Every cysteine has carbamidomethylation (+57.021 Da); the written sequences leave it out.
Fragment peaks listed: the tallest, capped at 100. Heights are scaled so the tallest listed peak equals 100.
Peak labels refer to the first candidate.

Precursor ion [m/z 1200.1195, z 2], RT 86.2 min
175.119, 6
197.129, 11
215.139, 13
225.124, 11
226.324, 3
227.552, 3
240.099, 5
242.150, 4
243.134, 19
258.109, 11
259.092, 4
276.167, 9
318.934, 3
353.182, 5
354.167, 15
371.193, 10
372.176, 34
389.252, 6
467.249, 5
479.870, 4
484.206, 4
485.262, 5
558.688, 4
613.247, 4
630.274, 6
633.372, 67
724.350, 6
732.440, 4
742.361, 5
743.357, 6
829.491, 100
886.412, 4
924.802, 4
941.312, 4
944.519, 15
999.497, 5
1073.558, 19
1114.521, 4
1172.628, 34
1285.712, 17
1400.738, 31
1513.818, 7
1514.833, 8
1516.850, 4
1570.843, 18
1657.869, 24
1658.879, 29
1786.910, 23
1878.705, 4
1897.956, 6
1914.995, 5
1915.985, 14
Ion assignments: {"y7": 829.491, "y5": 633.372, "b3": 372.176, "y10": 1172.628, "y12": 1400.738, "y15 13C": 1658.879, "y15": 1657.869, "y16": 1786.910, "y9": 1073.558, "b2": 243.134, "y14": 1570.843, "y11": 1285.712, "b3-H2O": 354.167, "y8": 944.519, "a2": 215.139, "internal QE": 258.109, "b2-H2O": 225.124, "internal PV": 197.129, "internal EIQ": 371.193, "y2": 276.167, "y13 13C": 1514.833, "y13": 1513.818, "y3": 389.252, "b6-H2O": 724.350, "y1": 175.119, "y17-NH3": 1897.956, "b9": 999.497, "y17": 1914.995, "b4-H2O": 467.249, "b4": 485.262, "b6": 742.361, "internal EIQ-H2O": 353.182, "internal QE-H2O": 240.099, "b8": 886.412, "b10": 1114.521, "internal IQ": 242.150, "y6": 732.440}
Sequence: EIEIQESGLDIVEDPVPFITR 0.99
PTMs: none; Molecular formula: C107H171N25O37; Calculated mass: 2398.2268 Da; Share of listed intensity explained: 90%; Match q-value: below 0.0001; Species: Entamoeba histolytica; Neutral mass: 2398.224 Da

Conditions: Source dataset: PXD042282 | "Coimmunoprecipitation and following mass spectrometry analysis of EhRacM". The sample comes from Entamoeba histolytica HM-1:IMSS. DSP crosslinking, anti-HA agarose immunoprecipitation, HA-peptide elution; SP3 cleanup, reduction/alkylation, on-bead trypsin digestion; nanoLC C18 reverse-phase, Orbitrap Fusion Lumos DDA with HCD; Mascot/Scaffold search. Protease: trypsin. Instrument | Orbitrap Fusion Lumos.